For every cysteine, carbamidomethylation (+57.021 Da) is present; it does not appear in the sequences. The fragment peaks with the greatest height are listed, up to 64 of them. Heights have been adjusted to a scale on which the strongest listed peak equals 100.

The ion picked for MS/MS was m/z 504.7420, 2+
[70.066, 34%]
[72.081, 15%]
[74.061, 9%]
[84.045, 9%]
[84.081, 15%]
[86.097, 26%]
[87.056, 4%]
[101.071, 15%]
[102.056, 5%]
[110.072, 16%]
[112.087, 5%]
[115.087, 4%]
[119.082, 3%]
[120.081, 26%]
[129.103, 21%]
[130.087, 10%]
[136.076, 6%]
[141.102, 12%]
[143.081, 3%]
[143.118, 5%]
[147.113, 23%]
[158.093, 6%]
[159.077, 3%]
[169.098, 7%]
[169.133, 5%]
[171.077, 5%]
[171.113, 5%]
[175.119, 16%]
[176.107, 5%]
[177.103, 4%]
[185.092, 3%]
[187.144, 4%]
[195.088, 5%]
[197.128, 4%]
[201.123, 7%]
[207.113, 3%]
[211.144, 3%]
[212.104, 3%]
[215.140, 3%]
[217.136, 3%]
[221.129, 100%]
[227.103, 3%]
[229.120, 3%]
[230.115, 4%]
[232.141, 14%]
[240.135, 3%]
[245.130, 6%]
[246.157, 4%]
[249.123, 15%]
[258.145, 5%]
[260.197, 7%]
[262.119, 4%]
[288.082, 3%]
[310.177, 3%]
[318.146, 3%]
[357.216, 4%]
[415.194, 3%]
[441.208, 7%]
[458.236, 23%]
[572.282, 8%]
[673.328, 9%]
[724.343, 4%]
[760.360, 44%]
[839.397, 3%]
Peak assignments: 70.07 imm P | 74.06 a1 | 84.05 imm E-18 | 87.06 imm N | 102.06 imm E | 112.09 imm R-17 | 120.08 imm F | 158.09 y1-17 | 175.12 y1 | 212.10 NP internal | 221.13 a2 | 227.10 PE internal | 232.14 y2 | 249.12 b2 | 318.15 b3-18 | 441.21 y4-17 | 458.24 y4 | 572.28 y5 | 673.33 y6 | 760.36 y7
Top hit: TFSTNPEGR (confidence 0.99)
Chemical formula: C42H65N13O16
Theoretical neutral mass: 1007.4672 Da
Error: +2.2 ppm
Explained intensity: 54%
Bond coverage: 6 of 8
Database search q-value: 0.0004
Measured neutral mass: 1007.469 Da
Order not fixed by the main ion series: T1-F2, P6-E7

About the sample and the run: Organisms in this study: Caenorhabditis elegans and Homo sapiens. The peptides come from proteins digested with trypsin. The instrument in this experiment was Q Exactive HF; ions were fragmented by HCD.